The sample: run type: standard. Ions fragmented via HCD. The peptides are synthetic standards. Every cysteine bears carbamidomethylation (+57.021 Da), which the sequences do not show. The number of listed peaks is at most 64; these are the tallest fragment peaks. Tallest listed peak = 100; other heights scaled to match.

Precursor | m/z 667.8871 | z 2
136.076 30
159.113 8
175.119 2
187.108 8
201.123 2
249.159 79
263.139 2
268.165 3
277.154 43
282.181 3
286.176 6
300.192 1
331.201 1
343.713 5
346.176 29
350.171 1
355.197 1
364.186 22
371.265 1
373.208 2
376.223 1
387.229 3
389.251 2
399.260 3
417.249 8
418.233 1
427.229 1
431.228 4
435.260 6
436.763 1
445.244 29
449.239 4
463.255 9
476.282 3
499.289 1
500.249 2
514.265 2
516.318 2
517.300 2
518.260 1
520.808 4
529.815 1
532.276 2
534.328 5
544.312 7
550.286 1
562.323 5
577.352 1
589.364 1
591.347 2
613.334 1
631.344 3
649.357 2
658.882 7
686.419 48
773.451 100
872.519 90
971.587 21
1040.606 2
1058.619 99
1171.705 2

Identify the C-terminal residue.
Arginine [R].

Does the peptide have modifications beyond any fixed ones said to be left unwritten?
Negative.

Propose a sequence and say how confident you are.
* YLSVVSPLSTLR, probability 99%

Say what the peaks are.
ion	m/z
imm Y	136.08
int SV-CO	159.11
y1	175.12
int SV	187.11
int LS	201.12
a2	249.16
int SVV-H2O	268.17
b2	277.15
int LSV-H2O	282.18
int SVV	286.18
int LSV	300.19
y6²⁺	343.71
b3-H2O	346.18
b3	364.19
int SVVS	373.21
y7²⁺	387.23
y3	389.25
int LSVV	399.26
a4	435.26
y8²⁺	436.76
b4-H2O	445.24
b4	463.26
y4	476.28
y10-H2O²⁺	520.81
y10²⁺	529.82
a5	534.33
b5-H2O	544.31
b5	562.32
y11-H2O²⁺	577.35
y5	589.36
b6-H2O	631.34
b6	649.36
precursor-H2O²⁺	658.88
y6	686.42
y7	773.45
y8	872.52
y9	971.59
y10-H2O	1040.61
y10	1058.62
y11	1171.71

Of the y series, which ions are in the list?
y1, y3, y4, y5, y6, y7, y8, y9, y10 and y11.

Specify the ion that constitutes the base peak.
The annotation at m/z 773.451 is y7, which stands for the last 7 residues (SPLSTLR), charge 1+.